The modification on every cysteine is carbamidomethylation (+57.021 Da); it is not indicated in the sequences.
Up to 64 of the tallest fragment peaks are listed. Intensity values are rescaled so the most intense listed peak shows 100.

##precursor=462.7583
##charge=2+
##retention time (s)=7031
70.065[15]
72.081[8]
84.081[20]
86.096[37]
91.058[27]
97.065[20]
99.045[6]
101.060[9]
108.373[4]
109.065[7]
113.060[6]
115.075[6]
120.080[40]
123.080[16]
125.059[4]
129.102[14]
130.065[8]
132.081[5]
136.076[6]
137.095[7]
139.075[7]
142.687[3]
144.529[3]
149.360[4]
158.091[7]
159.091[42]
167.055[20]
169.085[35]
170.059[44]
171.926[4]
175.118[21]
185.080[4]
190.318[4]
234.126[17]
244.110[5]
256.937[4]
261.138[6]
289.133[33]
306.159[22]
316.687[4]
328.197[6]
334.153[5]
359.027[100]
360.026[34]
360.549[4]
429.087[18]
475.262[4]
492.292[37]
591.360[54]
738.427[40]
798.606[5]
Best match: WFVFGLR 95%
Mods: none
Chemical formula: C48H65N11O8
Cleavages seen: 4 of 6
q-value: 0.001
Measured neutral mass: 923.502 Da
Order not shown by the fragments: F4-L6
Ions assigned: y1 (175.118); y4 (492.292); y5 (591.360); y6 (738.427); b2 (334.153); y1-NH3 (158.091); y3-NH3 (328.197); y4-NH3 (475.262); a2 (306.159); imm V (72.081); imm L/I (86.096); imm F (120.080); imm W (159.091)

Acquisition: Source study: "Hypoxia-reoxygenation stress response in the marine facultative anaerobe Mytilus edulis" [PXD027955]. Biological source: Mytilus edulis. The sample: material: digestive gland mitochondria; extract: phosphoprotein enrichment; treatment: normoxic control. Cleavage enzyme: trypsin. Spectra were acquired on Q Exactive.